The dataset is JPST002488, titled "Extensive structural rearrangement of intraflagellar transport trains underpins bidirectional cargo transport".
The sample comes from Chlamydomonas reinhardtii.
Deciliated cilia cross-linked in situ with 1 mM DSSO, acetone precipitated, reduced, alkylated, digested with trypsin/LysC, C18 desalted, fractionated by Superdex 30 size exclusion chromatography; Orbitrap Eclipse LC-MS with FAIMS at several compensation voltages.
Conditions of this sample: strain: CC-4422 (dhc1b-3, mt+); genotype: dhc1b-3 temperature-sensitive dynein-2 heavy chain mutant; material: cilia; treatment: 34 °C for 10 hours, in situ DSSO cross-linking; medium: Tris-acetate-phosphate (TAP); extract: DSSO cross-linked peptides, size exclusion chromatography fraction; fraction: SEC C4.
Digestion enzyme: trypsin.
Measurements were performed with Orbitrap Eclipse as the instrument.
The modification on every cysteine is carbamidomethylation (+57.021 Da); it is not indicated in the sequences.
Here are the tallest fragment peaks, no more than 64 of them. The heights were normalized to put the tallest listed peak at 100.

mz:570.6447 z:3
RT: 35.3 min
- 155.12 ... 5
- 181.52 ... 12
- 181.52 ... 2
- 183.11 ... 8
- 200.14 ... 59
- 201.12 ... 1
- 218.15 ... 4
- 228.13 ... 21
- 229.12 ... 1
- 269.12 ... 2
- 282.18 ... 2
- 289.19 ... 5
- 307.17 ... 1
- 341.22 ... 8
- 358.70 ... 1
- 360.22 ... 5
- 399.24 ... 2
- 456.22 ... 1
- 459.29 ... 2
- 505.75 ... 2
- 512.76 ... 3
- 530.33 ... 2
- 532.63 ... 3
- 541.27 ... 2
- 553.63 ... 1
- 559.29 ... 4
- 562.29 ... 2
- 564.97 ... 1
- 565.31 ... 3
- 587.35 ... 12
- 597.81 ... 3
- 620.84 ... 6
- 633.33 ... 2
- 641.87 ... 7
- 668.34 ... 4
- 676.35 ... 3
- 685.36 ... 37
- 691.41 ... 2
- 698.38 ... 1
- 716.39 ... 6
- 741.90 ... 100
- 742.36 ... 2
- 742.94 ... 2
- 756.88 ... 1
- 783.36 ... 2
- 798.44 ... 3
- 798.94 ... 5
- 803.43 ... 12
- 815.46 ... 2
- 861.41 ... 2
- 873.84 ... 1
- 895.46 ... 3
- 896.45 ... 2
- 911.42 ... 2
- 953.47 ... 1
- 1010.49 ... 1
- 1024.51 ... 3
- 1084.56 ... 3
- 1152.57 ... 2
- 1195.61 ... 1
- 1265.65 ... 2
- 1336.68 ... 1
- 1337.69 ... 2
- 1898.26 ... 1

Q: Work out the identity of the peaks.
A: y2 +AK 218.15; y3 +A 289.19; y4 +A 360.22; y5 +V 459.29; y6 +A 530.33; y7 +G 587.35; y8 +E 716.39; y8^2 358.70; y9 +V 815.46; y12 +PGD 1084.56; y13^2 +R 620.84; y14^2 +E 685.36; y15^2 +I 741.90; y16^2 +L 798.44; y16^3 532.63; b2 +NL 228.13; b3 +I 341.22; b8 895.46; b10^2 +VE 562.29; y2-17 201.12; y8-18 698.38; y14-18^2 676.35; a2 200.14; p-17^3 564.97; int. VE 229.12; int. IER 399.24; p-17^3+i 565.31; y16^2+i 798.94

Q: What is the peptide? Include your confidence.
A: NLIERPGDVEGAVAAAK (99%)